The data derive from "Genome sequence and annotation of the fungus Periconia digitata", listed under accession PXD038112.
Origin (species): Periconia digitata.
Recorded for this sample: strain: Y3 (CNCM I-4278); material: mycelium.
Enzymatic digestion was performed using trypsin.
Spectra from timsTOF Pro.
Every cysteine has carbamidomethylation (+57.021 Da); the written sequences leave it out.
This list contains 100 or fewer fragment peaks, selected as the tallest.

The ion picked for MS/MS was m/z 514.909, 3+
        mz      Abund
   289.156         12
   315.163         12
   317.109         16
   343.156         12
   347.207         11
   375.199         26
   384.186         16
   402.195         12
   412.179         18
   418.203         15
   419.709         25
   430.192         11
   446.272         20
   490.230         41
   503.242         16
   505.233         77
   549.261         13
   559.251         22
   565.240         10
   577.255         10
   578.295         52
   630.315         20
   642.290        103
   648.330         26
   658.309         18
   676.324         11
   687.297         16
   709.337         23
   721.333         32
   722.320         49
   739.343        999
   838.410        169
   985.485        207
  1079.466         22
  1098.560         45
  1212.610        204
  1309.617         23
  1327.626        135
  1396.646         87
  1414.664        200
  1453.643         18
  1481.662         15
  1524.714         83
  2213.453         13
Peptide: GASDGGLFVPHSENR - very strong
Modified residues: none
Formula: C65H99N21O23
Theoretical neutral mass: 1541.7223 Da
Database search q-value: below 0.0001
Organism: Periconia digitata
Neutral mass: 1541.705 Da
Order not fixed by the main ion series: G1-A2, N14-R15
Labelled peaks: 289.156 -> y2 | 317.109 -> internal SDGG | 343.156 -> internal DGGL | 375.199 -> internal GGLF | 418.203 -> y3 | 419.709 -> y7²⁺ | 505.233 -> y4 | 578.295 -> y10²⁺ | 642.290 -> y5 | 721.333 -> y6-H2O | 722.320 -> y6-NH3 | 739.343 -> y6 | 838.410 -> y7 | 985.485 -> y8 | 1098.560 -> y9 | 1212.610 -> y11 | 1309.617 -> y12-H2O | 1327.626 -> y12 | 1396.646 -> y13-H2O | 1414.664 -> y13